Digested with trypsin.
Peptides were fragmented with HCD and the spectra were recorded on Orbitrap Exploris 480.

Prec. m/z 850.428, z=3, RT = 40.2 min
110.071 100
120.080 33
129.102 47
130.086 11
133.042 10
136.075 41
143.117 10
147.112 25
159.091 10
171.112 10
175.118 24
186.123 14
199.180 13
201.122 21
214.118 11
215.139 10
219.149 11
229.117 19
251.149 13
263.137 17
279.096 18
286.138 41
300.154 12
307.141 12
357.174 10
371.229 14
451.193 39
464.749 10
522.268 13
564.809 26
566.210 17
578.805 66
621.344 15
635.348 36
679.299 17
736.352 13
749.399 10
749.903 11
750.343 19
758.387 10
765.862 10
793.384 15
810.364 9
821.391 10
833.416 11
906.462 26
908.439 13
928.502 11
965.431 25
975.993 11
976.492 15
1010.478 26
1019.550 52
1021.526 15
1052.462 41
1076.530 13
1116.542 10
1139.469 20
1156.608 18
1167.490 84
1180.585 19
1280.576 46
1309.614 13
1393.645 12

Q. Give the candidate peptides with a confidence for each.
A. LDGLAEHGIIHLIN(+0.98)SGSAALDGSC(+57.02)K
Assignment confidence: very strong, 99%

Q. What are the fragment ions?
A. 147.112 (y1), 307.141 (y2), 451.193 (y4), 679.299 (y6), 750.343 (y7), 821.391 (y8), 965.431 (y10), 1052.462 (y11), 1167.490 (y12), 1280.576 (y13), 1393.645 (y14), 765.862 (y15 2+), 975.993 (y19 2+), 229.117 (b2), 286.138 (b3), 736.352 (b7), 793.384 (b8), 906.462 (b9), 1019.550 (b10), 1156.608 (b11), 578.805 (b11 2+), 635.348 (b12 2+), 749.399 (b14 2+), 129.102 (y1-H2O), 130.086 (y1-NH3), 201.122 (a2), 143.117 (GL-CO internal), 171.112 (GL internal), 251.149 (IH internal), 300.154 (ALD internal), 357.174 (DGLA internal), 110.071 (imm(H)), 133.042 (imm(C(cam))), 749.903 (b14 2+ isotope), 976.492 (y19 2+ isotope)

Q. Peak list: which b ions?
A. b2, b3, b7, b8, b9, b10, b11, b12 and b14.

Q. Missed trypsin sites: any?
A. Zero missed sites.